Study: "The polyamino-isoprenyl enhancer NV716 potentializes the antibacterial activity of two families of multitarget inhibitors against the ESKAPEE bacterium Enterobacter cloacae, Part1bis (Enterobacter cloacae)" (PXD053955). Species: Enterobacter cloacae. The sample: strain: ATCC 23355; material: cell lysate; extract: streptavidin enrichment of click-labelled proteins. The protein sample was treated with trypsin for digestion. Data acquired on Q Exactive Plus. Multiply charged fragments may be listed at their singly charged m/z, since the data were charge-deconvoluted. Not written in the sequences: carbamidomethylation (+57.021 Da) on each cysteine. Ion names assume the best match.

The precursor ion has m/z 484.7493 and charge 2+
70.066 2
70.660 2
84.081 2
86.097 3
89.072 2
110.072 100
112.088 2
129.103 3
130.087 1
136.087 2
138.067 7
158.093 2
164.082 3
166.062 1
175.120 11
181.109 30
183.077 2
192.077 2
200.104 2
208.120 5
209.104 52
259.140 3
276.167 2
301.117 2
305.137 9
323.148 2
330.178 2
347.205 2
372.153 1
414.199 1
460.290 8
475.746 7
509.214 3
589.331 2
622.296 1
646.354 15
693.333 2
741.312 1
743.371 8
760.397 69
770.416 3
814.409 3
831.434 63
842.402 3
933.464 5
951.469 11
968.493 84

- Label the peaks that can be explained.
  imm. L/I 86.097
imm. H 110.072
imm. R-NH3 112.088
y1-NH3 158.093
y1 175.120
a2 181.109
b2 209.104
y2-NH3 259.140
y2 276.167
int(NGE) 301.117
b3-H2O 305.137
b3 323.148
y3-NH3 330.178
y3 347.205
int(ANGE) 372.153
int(NGEI) 414.199
y4 460.290
parent-H2O²⁺ 475.746
b5 509.214
y5 589.331
b6 622.296
y6 646.354
b7 693.333
y7-NH3 743.371
y7 760.397
y8-NH3 814.409
y8 831.434
parent 968.493

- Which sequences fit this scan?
  HANGEIATR
Probability: 99%

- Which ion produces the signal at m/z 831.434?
  Identity of m/z 831.434: y8 - the last 8 residues (ANGEIATR), charge 1+.

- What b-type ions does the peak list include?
  b2, b3, b5, b6 and b7.

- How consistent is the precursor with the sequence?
  The error is +0.5 ppm, given a calculated m/z of 484.7490.